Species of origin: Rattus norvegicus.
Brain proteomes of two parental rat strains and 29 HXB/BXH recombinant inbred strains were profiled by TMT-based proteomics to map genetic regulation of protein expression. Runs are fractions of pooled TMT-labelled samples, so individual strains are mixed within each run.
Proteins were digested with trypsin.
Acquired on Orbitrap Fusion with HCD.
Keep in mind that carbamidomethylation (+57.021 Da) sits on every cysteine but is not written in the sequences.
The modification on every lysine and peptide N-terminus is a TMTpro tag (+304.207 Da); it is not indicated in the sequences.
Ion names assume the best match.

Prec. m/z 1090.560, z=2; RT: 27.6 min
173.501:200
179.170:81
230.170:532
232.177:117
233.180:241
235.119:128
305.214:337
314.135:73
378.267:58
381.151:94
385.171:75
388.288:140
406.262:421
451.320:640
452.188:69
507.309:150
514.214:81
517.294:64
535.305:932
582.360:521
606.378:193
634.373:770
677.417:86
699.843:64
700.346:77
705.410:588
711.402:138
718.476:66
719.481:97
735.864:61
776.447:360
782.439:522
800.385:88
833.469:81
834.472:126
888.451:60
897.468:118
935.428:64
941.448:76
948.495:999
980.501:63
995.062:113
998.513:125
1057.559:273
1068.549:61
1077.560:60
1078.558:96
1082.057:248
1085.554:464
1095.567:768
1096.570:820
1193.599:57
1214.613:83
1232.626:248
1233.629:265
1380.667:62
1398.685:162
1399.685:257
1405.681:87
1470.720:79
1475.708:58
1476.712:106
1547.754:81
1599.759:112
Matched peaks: 451.320: y1+ | 582.360: y2+ | 711.402: y3+ | 782.439: y4+ | 897.468: y5+ | 998.513: y6+ | 1095.567: y7+ | 1232.626: y8+ | 1475.708: y11+ | 406.262: b1+ | 535.305: b2+ | 634.373: b3+ | 705.410: b4+ | 776.447: b5+ | 833.469: b6+ | 948.495: b7+ | 1085.554: b8+ | 1398.685: b11+ | 699.843: b11++ | 980.501: y6-H2O+ | 1077.560: y7-H2O+ | 1214.613: y8-H2O+ | 517.294: b2-H2O+ | 1380.667: b11-H2O+ | 378.267: a1+ | 507.309: a2+ | 606.378: a3+ | 677.417: a4+ | 1057.559: a8+ | 1082.057: precursor-NH3++ | 235.119: int HP | 314.135: int PTD | 381.151: int AGDH | 385.171: int PTDA | 514.214: int PTDAE | 305.214: intact tag | 700.346: b11++ 13C | 1096.570: y7+ 13C | 1233.629: y8+ 13C | 1399.685: b11+ 13C
Sequence: TEVAAGDHPTDAEMK
ID confidence: very high
Other possibilities: nothing close
PTMs: only the fixed ones
Chemical formula: C80[13C]14H152N20[15N]4O32S
Share of listed intensity explained: 80%
Cleavages seen: 14 of 14
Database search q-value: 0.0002
Protein match: Peptidyl-prolyl cis-trans isomerase FKBP4 (Fkbp4, Q9QVC8)
Protein positions: 427-441
Protein's organism: Rattus norvegicus